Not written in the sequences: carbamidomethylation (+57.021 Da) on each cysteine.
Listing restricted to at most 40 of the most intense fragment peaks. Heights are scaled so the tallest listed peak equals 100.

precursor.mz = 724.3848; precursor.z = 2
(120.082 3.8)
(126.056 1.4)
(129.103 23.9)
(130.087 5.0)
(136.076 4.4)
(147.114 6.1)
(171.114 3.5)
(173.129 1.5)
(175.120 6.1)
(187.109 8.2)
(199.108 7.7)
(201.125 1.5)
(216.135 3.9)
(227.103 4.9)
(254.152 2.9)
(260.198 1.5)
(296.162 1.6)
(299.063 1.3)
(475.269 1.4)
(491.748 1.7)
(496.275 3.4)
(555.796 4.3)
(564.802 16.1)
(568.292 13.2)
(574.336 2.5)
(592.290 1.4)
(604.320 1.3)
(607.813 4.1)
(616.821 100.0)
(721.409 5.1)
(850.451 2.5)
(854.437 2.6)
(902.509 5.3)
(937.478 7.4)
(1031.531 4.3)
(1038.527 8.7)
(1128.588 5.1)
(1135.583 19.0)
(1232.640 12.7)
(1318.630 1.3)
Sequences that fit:
  SKPPTSEFVNVSR (confidence 0.99)
Calculated monoisotopic mass: 1446.7467 Da; Precursor error: +5.8 ppm; Intensity explained: 67%; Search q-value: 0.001; Termini: one end was not made by the enzyme; Residues whose order the peaks leave open: S1-K2, N10-S12
Peak assignments: 175.120 (y(1)); 475.269 (y(4)); 574.336 (y(5)); 721.409 (y(6)); 850.451 (y(7)); 937.478 (y(8)); 1038.527 (y(9)); 1135.583 (y(10)); 568.292 (y(10)^2); 1232.640 (y(11)); 616.821 (y(11)^2); 216.135 (b(2)); 607.813 (y(11)-H2O^2); 199.108 (b(2)-NH3); 296.162 (b(3)-NH3); 187.109 (VS internal); 120.082 (immonium F)

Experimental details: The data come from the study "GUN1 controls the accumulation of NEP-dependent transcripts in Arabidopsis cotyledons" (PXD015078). Sample organism: Arabidopsis thaliana. Soluble proteins from ground 6 DAS seedlings in HEPES buffer, short SDS-PAGE, in-gel trypsin digestion; nanoLC on a 40 cm C18 column, 60 min gradient, Q Exactive HF DDA (top 30). Experimental condition: strain: Col-0; genotype: wild type; material: seedlings (cotyledons); treatment: lincomycin; time: 6 days after sowing; extract: soluble protein fraction. Peptides were produced with trypsin as the protease.